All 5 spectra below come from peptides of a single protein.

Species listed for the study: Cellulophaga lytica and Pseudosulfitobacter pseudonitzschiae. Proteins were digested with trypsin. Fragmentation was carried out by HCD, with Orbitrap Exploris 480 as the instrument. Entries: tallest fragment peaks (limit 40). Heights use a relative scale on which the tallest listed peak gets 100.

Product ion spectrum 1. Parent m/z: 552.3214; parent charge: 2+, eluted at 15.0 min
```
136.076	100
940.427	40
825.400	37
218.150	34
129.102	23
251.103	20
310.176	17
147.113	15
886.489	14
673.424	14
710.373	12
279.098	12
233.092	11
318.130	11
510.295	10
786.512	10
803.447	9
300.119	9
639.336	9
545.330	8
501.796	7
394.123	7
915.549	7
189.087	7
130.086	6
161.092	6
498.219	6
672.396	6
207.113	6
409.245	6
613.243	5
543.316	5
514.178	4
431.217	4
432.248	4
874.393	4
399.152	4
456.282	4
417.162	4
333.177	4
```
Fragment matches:
147.113 → y1
218.150 → y2
333.177 → y3
432.248 → y4
545.330 → y5
673.424 → y6
786.512 → y7
915.549 → y8
501.796 → y9^2
189.087 → b2
318.130 → b3
431.217 → b4
672.396 → b6
886.489 → b8
129.102 → y1-18
130.086 → y1-17
300.119 → b3-18
161.092 → a2
543.316 → parent-18^2
456.282 → internal KIVD
What it could be:
1. TSEIKIVDAK: 99%

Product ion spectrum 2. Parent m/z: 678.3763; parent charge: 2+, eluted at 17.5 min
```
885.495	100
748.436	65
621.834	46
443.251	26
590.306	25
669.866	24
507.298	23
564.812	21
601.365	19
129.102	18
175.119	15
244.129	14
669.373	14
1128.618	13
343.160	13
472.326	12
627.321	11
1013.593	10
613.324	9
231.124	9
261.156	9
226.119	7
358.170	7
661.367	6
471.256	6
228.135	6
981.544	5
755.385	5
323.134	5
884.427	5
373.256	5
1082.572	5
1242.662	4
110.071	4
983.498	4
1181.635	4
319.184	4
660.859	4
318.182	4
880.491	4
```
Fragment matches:
175.119 → y1
373.256 → y3
472.326 → y4
601.365 → y5
748.436 → y6
885.495 → y7
443.251 → y7^2
1013.593 → y8
507.298 → y8^2
1128.618 → y9
564.812 → y9^2
1242.662 → y10
621.834 → y10^2
228.135 → b2
343.160 → b3
471.256 → b4
755.385 → b6
884.427 → b7
983.498 → b8
1082.572 → b9
1181.635 → b10
613.324 → y10-17^2
590.306 → b5-18
669.373 → parent-18^2
669.866 → parent-17^2
244.129 → internal DK
358.170 → internal NDK
110.071 → immonium H
What it could be:
1. INDKHFEVVVR: 99%

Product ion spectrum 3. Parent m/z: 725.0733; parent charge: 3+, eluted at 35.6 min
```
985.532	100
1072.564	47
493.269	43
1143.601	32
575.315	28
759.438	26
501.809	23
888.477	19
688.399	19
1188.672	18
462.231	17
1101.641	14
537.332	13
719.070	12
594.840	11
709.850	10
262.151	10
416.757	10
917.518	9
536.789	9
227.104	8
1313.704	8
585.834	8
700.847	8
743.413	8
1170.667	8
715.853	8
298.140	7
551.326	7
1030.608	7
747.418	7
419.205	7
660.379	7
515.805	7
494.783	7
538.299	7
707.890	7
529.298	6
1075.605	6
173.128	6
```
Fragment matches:
262.151 → y2
462.231 → y4
575.315 → y5
688.399 → y6
759.438 → y7
888.477 → y8
985.532 → y9
493.269 → y9^2
1072.564 → y10
536.789 → y10^2
1143.601 → y11
1313.704 → y13
419.205 → b3
660.379 → b5
747.418 → b6
917.518 → b8
1030.608 → b9
515.805 → b9^2
1101.641 → b10
551.326 → b10^2
1188.672 → b11
594.840 → b11^2
707.890 → b13^2
743.413 → b14^2
1170.667 → b11-18
585.834 → b11-18^2
719.070 → parent-18^3
227.104 → internal PE
298.140 → internal PEA
What it could be:
1. RFDKISIGLASPEAILAESR: 99%

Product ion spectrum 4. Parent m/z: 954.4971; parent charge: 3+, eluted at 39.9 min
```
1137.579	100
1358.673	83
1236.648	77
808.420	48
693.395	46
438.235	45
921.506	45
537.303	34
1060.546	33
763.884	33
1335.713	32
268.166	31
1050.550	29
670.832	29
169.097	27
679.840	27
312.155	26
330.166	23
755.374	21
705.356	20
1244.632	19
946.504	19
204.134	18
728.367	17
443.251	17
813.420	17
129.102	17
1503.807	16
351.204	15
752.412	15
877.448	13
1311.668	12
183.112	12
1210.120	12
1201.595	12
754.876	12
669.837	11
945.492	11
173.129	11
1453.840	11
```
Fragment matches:
204.134 → y2
351.204 → y3
438.235 → y4
537.303 → y5
693.395 → y7
808.420 → y8
921.506 → y9
1050.550 → y10
1137.579 → y11
1236.648 → y12
1335.713 → y13
1503.807 → y15
752.412 → y15^2
1210.120 → y23^2
330.166 → b3
443.251 → b4
946.504 → b8
1060.546 → b9
1244.632 → b11
1358.673 → b12
679.840 → b12^2
728.367 → b13^2
763.884 → b14^2
813.420 → b15^2
129.102 → y1-18
1201.595 → y23-17^2
183.112 → b2-18
312.155 → b3-18
670.832 → b12-18^2
754.876 → b14-18^2
755.374 → b14-17^2
173.129 → a2
169.097 → internal PA
268.166 → internal PAV
What it could be:
1. VTELFEARNPSNPAVVSEIDGVVSFGK: 99%

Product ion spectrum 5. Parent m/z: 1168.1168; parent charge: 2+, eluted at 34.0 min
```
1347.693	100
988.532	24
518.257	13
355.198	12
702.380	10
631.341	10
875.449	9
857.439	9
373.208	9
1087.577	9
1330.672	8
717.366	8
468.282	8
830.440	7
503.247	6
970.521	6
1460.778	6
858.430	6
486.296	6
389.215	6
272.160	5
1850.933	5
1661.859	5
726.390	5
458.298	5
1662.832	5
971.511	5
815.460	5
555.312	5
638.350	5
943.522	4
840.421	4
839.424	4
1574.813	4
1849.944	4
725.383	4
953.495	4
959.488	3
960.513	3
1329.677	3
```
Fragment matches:
389.215 → y4
518.257 → y5
631.341 → y6
702.380 → y7
815.460 → y8
943.522 → y9
1087.577 → y11
1347.693 → y13
1460.778 → y14
1574.813 → y15
1661.859 → y16
1849.944 → y18
272.160 → b3
373.208 → b4
486.296 → b5
875.449 → b9
988.532 → b10
1329.677 → y13-18
1330.672 → y13-17
355.198 → b4-18
468.282 → b5-18
555.312 → b6-18
857.439 → b9-18
858.430 → b9-17
970.521 → b10-18
971.511 → b10-17
458.298 → a5
1850.933 → y18+i
What it could be:
1. TGITLSTSNIPYGSQLAIENGAK: 99%

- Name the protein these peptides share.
  DNA-directed RNA polymerase subunit beta' (rpoC, F0RA29, Cellulophaga lytica).

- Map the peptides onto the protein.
  RFDKISIGLASPEAILAESR (12-31), TSEIKIVDAK (994-1003), TGITLSTSNIPYGSQLAIENGAK (1004-1026), VTELFEARNPSNPAVVSEIDGVVSFGK (1144-1170), INDKHFEVVVR (1250-1260).

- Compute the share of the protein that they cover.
  A total of 91 of 1432 residues (6%).